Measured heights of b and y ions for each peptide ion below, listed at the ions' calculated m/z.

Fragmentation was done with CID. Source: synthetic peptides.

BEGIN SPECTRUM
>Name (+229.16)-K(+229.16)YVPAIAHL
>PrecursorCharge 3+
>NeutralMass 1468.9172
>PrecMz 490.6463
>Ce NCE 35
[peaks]
269.161 = 0.10 [y2]
294.218 = 0.01 [b1^2]
340.198 = 0.03 [y3]
375.749 = 0.03 [b2^2]
425.284 = 0.14 [b3^2]
453.282 = 0.38 [y4]
473.810 = 0.01 [b4^2]
509.328 = 0.15 [b5^2]
565.871 = 0.35 [b6^2]
587.428 = 0.02 [b1]
601.389 = 1.00 [b7^2]
621.372 = 0.05 [y6]
669.919 = 0.04 [b8^2]
849.560 = 0.02 [b3]
END SPECTRUM

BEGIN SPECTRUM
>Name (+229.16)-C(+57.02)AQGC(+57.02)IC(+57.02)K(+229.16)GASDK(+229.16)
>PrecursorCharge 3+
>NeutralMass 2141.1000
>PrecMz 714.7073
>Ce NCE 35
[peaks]
376.276 = 0.54 [y1]
390.201 = 0.11 [b1]
461.238 = 0.06 [b2]
491.303 = 0.07 [y2]
532.329 = 0.09 [y6^2]
578.335 = 0.12 [y3]
589.297 = 0.14 [b3]
612.345 = 0.16 [y7^2]
646.318 = 0.05 [b4]
649.372 = 0.08 [y4]
668.887 = 0.10 [y8^2]
706.393 = 0.38 [y5]
718.864 = 0.03 [b8^2]
747.375 = 0.11 [b9^2]
748.902 = 0.06 [y9^2]
777.413 = 0.33 [y10^2]
782.894 = 0.16 [b10^2]
806.349 = 0.08 [b5]
826.410 = 0.08 [b11^2]
841.442 = 0.06 [y11^2]
876.961 = 0.36 [y12^2]
883.923 = 1.00 [b12^2]
919.433 = 0.07 [b6]
1063.651 = 0.03 [y6]
1079.463 = 0.04 [b7]
1223.682 = 0.02 [y7]
END SPECTRUM

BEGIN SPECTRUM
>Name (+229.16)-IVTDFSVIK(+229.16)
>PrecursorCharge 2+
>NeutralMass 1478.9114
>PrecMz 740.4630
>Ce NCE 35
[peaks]
343.254 = 0.23 [b1]
376.276 = 0.38 [y1]
411.768 = 0.02 [y5^2]
442.323 = 0.17 [b2]
489.360 = 0.28 [y2]
543.370 = 0.07 [b3]
588.428 = 0.10 [y3]
658.397 = 0.70 [b4]
675.460 = 1.00 [y4]
805.466 = 0.11 [b5]
822.529 = 0.70 [y5]
892.498 = 0.12 [b6]
937.556 = 0.14 [y6]
991.566 = 0.21 [b7]
1038.603 = 0.26 [y7]
1104.650 = 0.23 [b8]
1137.672 = 0.34 [y8]
END SPECTRUM

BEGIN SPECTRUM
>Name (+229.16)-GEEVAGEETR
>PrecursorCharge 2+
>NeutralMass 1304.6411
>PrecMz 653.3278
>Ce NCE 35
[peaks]
276.167 = 0.56 [y2]
287.192 = 0.02 [b1]
381.193 = 0.33 [y7^2]
405.209 = 0.24 [y3]
416.234 = 0.12 [b2]
510.236 = 0.02 [y9^2]
534.252 = 0.03 [y4]
545.277 = 0.48 [b3]
591.273 = 0.14 [y5]
662.310 = 0.12 [y6]
715.382 = 0.29 [b5]
761.379 = 0.28 [y7]
772.404 = 0.21 [b6]
890.421 = 0.14 [y8]
901.446 = 0.59 [b7]
1019.464 = 0.03 [y9]
1030.489 = 1.00 [b8]
1131.537 = 0.10 [b9]
END SPECTRUM

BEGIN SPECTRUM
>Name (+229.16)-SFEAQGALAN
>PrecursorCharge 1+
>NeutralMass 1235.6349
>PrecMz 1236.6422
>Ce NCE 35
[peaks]
464.271 = 0.02 [b2]
593.313 = 0.16 [b3]
664.350 = 0.12 [b4]
792.409 = 0.26 [b5]
849.430 = 0.18 [b6]
920.468 = 0.56 [b7]
1033.552 = 0.83 [b8]
1104.589 = 1.00 [b9]
END SPECTRUM

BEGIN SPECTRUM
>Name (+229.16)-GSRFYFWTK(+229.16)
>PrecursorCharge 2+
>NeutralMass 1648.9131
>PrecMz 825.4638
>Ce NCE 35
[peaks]
287.192 = 0.06 [b1]
374.224 = 0.02 [b2]
376.276 = 1.00 [y1]
477.323 = 0.24 [y2]
487.271 = 0.02 [y5^2]
494.266 = 0.01 [b6^2]
530.325 = 0.12 [b3]
560.805 = 0.03 [y6^2]
587.306 = 0.04 [b7^2]
637.830 = 0.07 [b8^2]
638.856 = 0.05 [y7^2]
663.403 = 0.22 [y3]
677.393 = 0.05 [b4]
682.372 = 0.04 [y8^2]
810.471 = 0.29 [y4]
840.457 = 0.06 [b5]
973.534 = 0.16 [y5]
987.525 = 0.11 [b6]
1120.603 = 0.26 [y6]
1173.604 = 0.12 [b7]
1274.652 = 0.16 [b8]
1276.704 = 0.03 [y7]
1363.736 = 0.01 [y8]
END SPECTRUM

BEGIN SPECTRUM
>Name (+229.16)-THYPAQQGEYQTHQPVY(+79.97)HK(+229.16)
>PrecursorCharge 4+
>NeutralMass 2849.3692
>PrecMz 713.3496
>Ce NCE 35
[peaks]
257.171 = 0.03 [y2^2]
316.174 = 0.06 [b3^2]
331.218 = 0.07 [b1]
364.700 = 0.09 [b4^2]
376.276 = 0.13 [y1]
378.686 = 0.06 [y3^2]
400.219 = 0.19 [b5^2]
406.539 = 0.02 [y7^3]
428.220 = 0.03 [y4^2]
440.222 = 0.26 [y8^3]
464.248 = 0.32 [b6^2]
468.277 = 0.38 [b2]
476.746 = 0.38 [y5^2]
482.908 = 0.02 [y9^3]
513.335 = 0.19 [y2]
528.277 = 0.44 [b7^2]
537.262 = 0.09 [y10^3]
540.776 = 0.06 [y6^2]
556.788 = 0.08 [b8^2]
580.277 = 0.04 [y11^3]
590.951 = 0.04 [b13^3]
599.284 = 0.12 [y12^3]
609.305 = 0.13 [y7^2]
621.309 = 0.32 [b9^2]
631.340 = 0.92 [b3]
633.638 = 0.35 [b14^3]
641.970 = 0.15 [y13^3]
659.829 = 0.50 [y8^2]
665.989 = 0.30 [b15^3]
684.656 = 0.50 [y14^3]
699.011 = 0.30 [b16^3]
702.841 = 0.11 [b10^2]
723.858 = 0.01 [y9^2]
728.393 = 0.02 [b4]
740.686 = 0.81 [y16^3]
756.364 = 0.16 [y3]
766.870 = 0.05 [b11^2]
780.021 = 0.15 [b17^3]
795.041 = 0.40 [y17^3]
799.430 = 0.28 [b5]
805.390 = 0.41 [y10^2]
817.394 = 0.06 [b12^2]
825.708 = 0.10 [b18^3]
840.727 = 0.04 [y18^3]
855.433 = 0.07 [y4]
869.911 = 0.10 [y11^2]
885.924 = 0.13 [b13^2]
898.422 = 1.00 [y12^2]
927.489 = 0.16 [b6]
949.953 = 0.30 [b14^2]
952.485 = 0.41 [y5]
962.451 = 0.07 [y13^2]
1026.480 = 0.03 [y14^2]
1048.013 = 0.03 [b16^2]
1055.547 = 0.04 [b7]
1061.999 = 0.08 [y15^2]
1080.544 = 0.01 [y6]
1110.526 = 0.07 [y16^2]
1112.569 = 0.02 [b8]
1169.528 = 0.02 [b17^2]
1241.611 = 0.02 [b9]
1404.675 = 0.01 [b10]
END SPECTRUM

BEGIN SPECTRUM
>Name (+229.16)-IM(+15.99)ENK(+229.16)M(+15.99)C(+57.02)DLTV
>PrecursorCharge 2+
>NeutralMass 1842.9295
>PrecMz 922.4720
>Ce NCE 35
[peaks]
343.254 = 0.10 [b1]
490.290 = 0.04 [b2]
545.820 = 0.05 [b5^2]
556.288 = 0.01 [y7^2]
619.332 = 0.14 [b3]
677.831 = 0.01 [y9^2]
699.353 = 0.05 [b7^2]
733.375 = 0.04 [b4]
751.349 = 0.01 [y10^2]
754.311 = 0.03 [y6]
756.867 = 1.00 [b8^2]
813.409 = 0.54 [b9^2]
863.933 = 0.62 [b10^2]
1090.633 = 0.04 [b5]
1111.569 = 0.04 [y7]
1225.612 = 0.10 [y8]
1354.654 = 0.03 [y9]
1501.690 = 0.06 [y10]
1625.810 = 0.04 [b9]
END SPECTRUM

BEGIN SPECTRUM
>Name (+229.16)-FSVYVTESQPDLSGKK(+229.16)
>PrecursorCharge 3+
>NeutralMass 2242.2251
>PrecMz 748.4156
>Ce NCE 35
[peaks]
281.200 = 0.02 [y3^2]
324.716 = 0.06 [y4^2]
376.276 = 0.36 [y1]
377.239 = 0.09 [b1]
381.258 = 0.18 [y5^2]
438.771 = 0.02 [y6^2]
464.271 = 0.08 [b2]
487.298 = 0.41 [y7^2]
504.371 = 0.07 [y2]
551.327 = 0.02 [y8^2]
561.392 = 0.20 [y3]
563.339 = 0.17 [b3]
594.843 = 0.12 [y9^2]
648.424 = 0.30 [y4]
659.364 = 0.07 [y10^2]
709.888 = 0.11 [y11^2]
726.402 = 1.00 [b4]
759.422 = 0.03 [y12^2]
761.508 = 0.12 [y5]
825.471 = 0.38 [b5]
840.954 = 0.07 [y13^2]
876.535 = 0.10 [y6]
890.488 = 0.04 [y14^2]
926.518 = 0.16 [b6]
934.004 = 0.13 [y15^2]
934.486 = 0.08 [b15^2]
973.588 = 0.81 [y7]
1055.561 = 0.17 [b7]
1101.646 = 0.03 [y8]
1142.593 = 0.07 [b8]
1188.679 = 0.04 [y9]
1270.652 = 0.19 [b9]
1482.731 = 0.04 [b11]
END SPECTRUM